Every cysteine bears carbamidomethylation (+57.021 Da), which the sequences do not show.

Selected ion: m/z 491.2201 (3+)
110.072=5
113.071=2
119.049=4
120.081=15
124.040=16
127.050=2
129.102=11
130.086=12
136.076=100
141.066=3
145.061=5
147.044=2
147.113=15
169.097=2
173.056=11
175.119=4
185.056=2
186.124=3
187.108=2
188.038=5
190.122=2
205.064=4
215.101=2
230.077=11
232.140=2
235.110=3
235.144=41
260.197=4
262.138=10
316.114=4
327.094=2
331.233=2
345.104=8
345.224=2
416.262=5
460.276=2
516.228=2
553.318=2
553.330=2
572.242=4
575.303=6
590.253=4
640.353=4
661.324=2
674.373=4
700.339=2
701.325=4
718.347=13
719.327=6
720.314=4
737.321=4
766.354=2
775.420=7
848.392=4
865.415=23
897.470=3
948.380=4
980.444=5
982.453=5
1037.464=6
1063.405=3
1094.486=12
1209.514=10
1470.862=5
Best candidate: YVDGGDFGNREDK 99%
Mods: none
Chemical formula: C62H90N18O24
Monoisotopic mass: 1470.6375 Da
Error: +0.6 ppm
Bond coverage: 9 of 12
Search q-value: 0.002
Termini: one end was not made by the enzyme
Stretches of unproven order: Y1-V2, N9-E11
Peak assignments:
147.113	y(1)
262.138	y(2)
661.324	y(5)
718.347	y(6)
865.415	y(7)
980.444	y(8)
1037.464	y(9)
1094.486	y(10)
1209.514	y(11)
129.102	y(1)-H2O
130.086	y(1)-NH3
700.339	y(6)-H2O
701.325	y(6)-NH3
848.392	y(7)-NH3
235.144	a(2)
145.061	internal DG-CO
173.056	internal DG
187.108	internal VD-CO
215.101	internal VD
230.077	internal DGG
345.104	internal DGGD
120.081	F immonium
136.076	Y immonium

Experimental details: The study covers Spodoptera frugiperda and Trichoplusia ni. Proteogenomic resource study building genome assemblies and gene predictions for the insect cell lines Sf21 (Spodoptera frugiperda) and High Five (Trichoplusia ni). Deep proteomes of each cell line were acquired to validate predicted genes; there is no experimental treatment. Sample details: strain: Sf21; material: cells; extract: tryptic peptides, high pH reversed-phase prefractionated; method: MaxQuant Andromeda peak list, HCD FTMS. Proteolysis: trypsin. Multiply charged fragments may be listed at their singly charged m/z, since the data were charge-deconvoluted.